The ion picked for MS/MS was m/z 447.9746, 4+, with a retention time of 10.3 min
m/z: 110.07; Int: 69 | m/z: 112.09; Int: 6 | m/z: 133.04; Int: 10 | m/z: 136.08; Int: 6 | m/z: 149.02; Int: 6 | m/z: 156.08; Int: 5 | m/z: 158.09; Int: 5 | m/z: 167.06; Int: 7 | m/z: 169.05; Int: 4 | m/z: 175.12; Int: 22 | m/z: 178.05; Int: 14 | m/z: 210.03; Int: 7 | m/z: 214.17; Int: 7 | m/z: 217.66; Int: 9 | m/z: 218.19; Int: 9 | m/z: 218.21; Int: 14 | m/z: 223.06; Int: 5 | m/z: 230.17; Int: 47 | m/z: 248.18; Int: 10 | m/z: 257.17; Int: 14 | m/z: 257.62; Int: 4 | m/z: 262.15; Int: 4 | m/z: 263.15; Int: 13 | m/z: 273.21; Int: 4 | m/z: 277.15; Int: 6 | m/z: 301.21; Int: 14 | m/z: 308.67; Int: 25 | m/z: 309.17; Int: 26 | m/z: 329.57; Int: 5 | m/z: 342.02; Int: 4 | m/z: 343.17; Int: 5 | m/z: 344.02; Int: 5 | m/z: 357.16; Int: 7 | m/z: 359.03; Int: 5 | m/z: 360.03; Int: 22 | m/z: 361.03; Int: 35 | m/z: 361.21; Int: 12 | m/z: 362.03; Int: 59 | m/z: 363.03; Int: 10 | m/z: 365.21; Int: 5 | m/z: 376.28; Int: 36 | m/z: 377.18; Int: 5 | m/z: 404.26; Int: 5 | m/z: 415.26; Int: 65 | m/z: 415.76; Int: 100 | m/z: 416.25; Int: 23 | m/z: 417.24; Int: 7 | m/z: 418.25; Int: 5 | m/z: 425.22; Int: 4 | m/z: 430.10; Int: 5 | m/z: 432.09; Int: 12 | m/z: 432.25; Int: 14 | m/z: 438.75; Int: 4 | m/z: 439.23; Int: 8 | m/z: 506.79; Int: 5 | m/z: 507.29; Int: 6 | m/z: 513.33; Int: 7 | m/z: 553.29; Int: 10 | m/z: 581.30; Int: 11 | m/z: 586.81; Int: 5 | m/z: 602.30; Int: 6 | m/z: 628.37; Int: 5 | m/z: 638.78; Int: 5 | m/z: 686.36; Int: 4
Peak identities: y1 = 376.28, y2 = 513.33, y2²⁺ = 257.17, y3 = 628.37, y4²⁺ = 365.21, b1 = 301.21, b3 = 553.29, b3²⁺ = 277.15, b4²⁺ = 357.16, b9²⁺ = 638.78, a1 = 273.21, imm H = 110.07, imm C(cam) = 133.04, cleaved tag = 230.17
Proposed sequence: [+229.1629]-ADHC[+57.0215]M[+15.9949]VTTDHK[+229.1629]
Confidence in the match: high
Other contenders: none
Modified residues: a TMT 6/10/11-plex tag on the N-terminus, carbamidomethylation on C4, oxidation on M5 and a TMT 6/10/11-plex tag on K11; Chemical formula: C68[13C]8H123N19[15N]2O24S2; Calculated mass: 1787.8700 Da; Precursor error: -0.4 ppm; Share of listed intensity explained: 26%; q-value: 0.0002; Observed mass: 1787.869 Da

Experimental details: Taxonomy: Rattus norvegicus. Sample details: material: adenohypophysis; multiplexed conditions: negative control and GnRH (gonadorelin) treated. Peptides were generated by digestion with trypsin. Setup: Q Exactive HF, HCD.